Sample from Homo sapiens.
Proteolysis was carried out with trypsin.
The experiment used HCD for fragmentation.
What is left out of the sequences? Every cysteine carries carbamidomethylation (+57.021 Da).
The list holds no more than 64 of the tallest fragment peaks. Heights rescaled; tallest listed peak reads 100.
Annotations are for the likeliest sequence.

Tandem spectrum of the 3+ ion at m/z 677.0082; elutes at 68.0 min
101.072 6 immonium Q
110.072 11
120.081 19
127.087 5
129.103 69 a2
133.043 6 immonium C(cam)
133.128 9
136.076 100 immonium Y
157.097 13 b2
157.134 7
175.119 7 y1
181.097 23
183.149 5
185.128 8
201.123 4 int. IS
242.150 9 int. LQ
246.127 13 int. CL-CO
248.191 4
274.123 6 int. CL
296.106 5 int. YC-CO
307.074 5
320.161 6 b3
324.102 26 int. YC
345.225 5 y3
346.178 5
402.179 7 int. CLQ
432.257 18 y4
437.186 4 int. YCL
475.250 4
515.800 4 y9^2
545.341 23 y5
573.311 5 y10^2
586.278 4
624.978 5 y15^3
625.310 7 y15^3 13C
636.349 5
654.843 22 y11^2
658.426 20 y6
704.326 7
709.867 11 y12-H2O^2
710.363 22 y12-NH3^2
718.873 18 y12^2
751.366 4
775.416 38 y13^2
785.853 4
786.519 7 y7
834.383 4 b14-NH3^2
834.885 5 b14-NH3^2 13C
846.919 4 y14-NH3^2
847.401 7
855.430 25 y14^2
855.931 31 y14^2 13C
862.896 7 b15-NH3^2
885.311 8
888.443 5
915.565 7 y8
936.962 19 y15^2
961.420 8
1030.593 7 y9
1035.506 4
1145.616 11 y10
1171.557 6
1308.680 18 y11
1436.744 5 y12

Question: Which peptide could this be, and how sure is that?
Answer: GVYCLQYDDEKIISGLR
Chance of being right: 99%